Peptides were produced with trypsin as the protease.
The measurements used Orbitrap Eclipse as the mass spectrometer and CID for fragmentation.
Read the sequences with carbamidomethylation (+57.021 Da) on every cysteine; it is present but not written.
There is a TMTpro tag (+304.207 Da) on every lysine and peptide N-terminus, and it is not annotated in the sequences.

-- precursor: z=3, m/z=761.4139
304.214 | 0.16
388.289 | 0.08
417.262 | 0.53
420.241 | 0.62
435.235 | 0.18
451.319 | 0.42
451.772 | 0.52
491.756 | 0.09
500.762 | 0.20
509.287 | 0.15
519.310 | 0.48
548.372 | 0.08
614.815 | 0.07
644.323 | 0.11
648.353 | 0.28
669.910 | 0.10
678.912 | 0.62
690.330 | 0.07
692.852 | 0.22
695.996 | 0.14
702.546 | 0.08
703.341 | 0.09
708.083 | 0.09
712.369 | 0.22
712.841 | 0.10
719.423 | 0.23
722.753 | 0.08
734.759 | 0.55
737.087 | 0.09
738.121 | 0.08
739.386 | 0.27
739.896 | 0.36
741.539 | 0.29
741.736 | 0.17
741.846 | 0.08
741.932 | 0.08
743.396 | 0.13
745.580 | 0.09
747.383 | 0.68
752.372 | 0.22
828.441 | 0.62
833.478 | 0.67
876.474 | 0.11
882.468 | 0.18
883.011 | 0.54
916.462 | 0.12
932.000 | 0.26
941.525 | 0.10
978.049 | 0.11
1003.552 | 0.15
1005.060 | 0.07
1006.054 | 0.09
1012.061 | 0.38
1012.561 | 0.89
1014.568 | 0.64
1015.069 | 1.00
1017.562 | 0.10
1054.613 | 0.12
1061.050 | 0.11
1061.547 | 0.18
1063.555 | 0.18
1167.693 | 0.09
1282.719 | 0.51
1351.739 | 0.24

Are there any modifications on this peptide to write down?
Yes. The peptide carries the following: phosphorylation on S10.

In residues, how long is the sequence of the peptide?
Residue count: 14.

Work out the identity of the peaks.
[(304.21, "y2²⁺"), (417.26, "y4²⁺"), (420.24, "b1"), (451.32, "y1"), (451.77, "y5-H3PO4²⁺"), (491.76, "y5-H2O²⁺"), (500.76, "y5²⁺"), (509.29, "y6-H3PO4²⁺"), (519.31, "b2"), (614.82, "y7²⁺"), (678.91, "y9-H3PO4²⁺"), (828.44, "b5"), (833.48, "y12-H3PO4²⁺"), (882.47, "y12²⁺"), (883.01, "y13-H3PO4²⁺"), (916.46, "b13²⁺"), (932.00, "y13²⁺"), (941.53, "b6"), (1017.56, "y6-H3PO4"), (1054.61, "b7"), (1167.69, "b8"), (1282.72, "b9"), (1351.74, "b10-H3PO4")]

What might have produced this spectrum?
  DVPPDILLDS[Phospho]PERK - 99%

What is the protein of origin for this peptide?
Nipped-B-like protein (Nipbl, Q6KCD5), residues 309 to 322.